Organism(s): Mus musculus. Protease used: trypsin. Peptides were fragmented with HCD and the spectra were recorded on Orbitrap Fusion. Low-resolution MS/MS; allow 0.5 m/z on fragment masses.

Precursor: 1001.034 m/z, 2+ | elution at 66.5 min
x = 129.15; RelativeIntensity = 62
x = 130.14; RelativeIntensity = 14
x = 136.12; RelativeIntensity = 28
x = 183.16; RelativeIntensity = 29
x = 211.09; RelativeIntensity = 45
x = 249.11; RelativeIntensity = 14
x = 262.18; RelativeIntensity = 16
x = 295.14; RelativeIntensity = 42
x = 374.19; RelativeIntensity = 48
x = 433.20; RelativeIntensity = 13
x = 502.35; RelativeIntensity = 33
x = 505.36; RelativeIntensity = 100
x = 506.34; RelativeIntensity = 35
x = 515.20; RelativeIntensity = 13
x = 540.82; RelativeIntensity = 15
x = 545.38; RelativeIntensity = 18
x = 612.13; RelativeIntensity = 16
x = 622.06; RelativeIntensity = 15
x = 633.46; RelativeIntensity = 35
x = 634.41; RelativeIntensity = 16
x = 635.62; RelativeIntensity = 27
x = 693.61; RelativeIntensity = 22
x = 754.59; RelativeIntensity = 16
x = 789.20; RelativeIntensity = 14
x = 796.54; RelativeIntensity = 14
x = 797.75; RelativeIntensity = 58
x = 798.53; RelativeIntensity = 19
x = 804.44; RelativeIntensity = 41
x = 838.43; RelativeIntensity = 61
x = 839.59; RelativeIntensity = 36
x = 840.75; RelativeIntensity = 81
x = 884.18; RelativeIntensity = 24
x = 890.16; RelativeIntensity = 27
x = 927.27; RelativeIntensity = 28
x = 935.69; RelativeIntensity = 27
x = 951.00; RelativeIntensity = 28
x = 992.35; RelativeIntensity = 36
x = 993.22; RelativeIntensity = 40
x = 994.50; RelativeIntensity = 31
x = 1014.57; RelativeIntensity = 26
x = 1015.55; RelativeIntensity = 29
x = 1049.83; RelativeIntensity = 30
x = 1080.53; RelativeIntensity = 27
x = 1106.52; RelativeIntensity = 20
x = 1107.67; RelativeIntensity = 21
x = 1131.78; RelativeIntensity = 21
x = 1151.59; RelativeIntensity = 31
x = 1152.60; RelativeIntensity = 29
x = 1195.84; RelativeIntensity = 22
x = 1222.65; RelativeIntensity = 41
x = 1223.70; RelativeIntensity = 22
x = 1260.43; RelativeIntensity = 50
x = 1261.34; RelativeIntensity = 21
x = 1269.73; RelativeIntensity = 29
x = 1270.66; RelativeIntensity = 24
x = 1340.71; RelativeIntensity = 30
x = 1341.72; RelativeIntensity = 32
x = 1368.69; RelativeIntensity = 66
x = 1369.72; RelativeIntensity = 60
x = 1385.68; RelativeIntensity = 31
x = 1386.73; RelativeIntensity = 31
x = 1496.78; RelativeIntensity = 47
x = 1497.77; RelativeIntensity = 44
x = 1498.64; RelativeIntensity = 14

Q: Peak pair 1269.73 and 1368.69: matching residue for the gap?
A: Difference 98.96, in line with valine (V) (residue mass 99.07).

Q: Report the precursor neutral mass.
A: 2000.053 Da, which is the difference m/z − 1.00728 multiplied by 2.

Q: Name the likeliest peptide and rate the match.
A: TRQFGTFPGNYVKPLYL
Conf.: 99%

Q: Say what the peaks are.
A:
295.14,y2
505.36,y4
633.46,y5
951.00,y16(2+)
838.43,b7
1106.52,b10
1269.73,b11
635.62,b11(2+)
1368.69,b12
1496.78,b13
935.69,b16(2+)
515.20,b4-H2O
992.35,precursor-H2O(2+)
136.12,immonium Y
506.34,y4 M+1
634.41,y5 M+1
839.59,b7 M+1
1270.66,b11 M+1
1369.72,b12 M+1
1497.77,b13 M+1

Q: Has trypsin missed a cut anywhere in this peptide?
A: Cleavage did not occur after R2; the total is 1.